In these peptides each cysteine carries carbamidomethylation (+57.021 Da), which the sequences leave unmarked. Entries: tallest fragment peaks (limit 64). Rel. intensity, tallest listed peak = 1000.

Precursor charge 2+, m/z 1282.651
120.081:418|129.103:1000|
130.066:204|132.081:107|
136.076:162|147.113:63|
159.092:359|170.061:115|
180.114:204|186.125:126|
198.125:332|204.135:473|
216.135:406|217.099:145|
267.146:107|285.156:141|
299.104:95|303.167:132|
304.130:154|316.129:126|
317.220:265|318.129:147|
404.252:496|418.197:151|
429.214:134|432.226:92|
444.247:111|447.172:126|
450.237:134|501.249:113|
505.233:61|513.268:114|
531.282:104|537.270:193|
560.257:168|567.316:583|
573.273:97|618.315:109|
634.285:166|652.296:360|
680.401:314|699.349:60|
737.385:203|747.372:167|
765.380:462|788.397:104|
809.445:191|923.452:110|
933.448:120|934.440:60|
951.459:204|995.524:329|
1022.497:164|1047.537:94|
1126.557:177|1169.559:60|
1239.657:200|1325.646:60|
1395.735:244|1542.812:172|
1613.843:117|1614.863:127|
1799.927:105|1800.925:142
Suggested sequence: FSSKSDIWAFGVLMWEIYSLGK
How sure: 99%
Alternatives: none close
Modified residues: none
Molecular formula: C123H178N26O32S
Calculated monoisotopic mass: 2563.2821 Da
Matched intensity: 85%
From protein: Tyrosine-protein kinase BTK (BTK, Q06187)
Taxon: Homo sapiens
Measured neutral mass: 2563.287 Da
Residues whose order the peaks leave open: F1-K4, G11-V12
Annotated peaks: 120.081 -> immonium F, 129.103 -> y1-H2O, 136.076 -> immonium Y, 147.113 -> y1, 159.092 -> immonium W, 186.125 -> y2-H2O, 198.125 -> int SK-H2O, 204.135 -> y2, 216.135 -> int SK, 217.099 -> b2-H2O, 285.156 -> int SSK-H2O, 303.167 -> int SSK, 304.130 -> b3-H2O, 316.129 -> int WE, 317.220 -> y3, 318.129 -> int MW, 404.252 -> y4, 418.197 -> int SKSD, 429.214 -> int WEI, 432.226 -> b4-H2O, 444.247 -> int KSDI, 447.172 -> int MWE, 450.237 -> b4, 537.270 -> b5, 560.257 -> int LMWE, 567.316 -> y5, 634.285 -> b6-H2O, 652.296 -> b6, 680.401 -> y6, 737.385 -> a7, 747.372 -> b7-H2O, 765.380 -> b7, 809.445 -> y7, 933.448 -> b8-H2O, 934.440 -> b8-NH3, 951.459 -> b8, 995.524 -> y8, 1022.497 -> b9, 1126.557 -> y9, 1169.559 -> b10, 1239.657 -> y10, 1325.646 -> b12, 1395.735 -> y12, 1542.812 -> y13, 1613.843 -> y14, 1799.927 -> y15, 1800.925 -> y15 M+1

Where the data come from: The sample was taken from Homo sapiens. Protease for the digest: trypsin. The peptide ions were fragmented by HCD.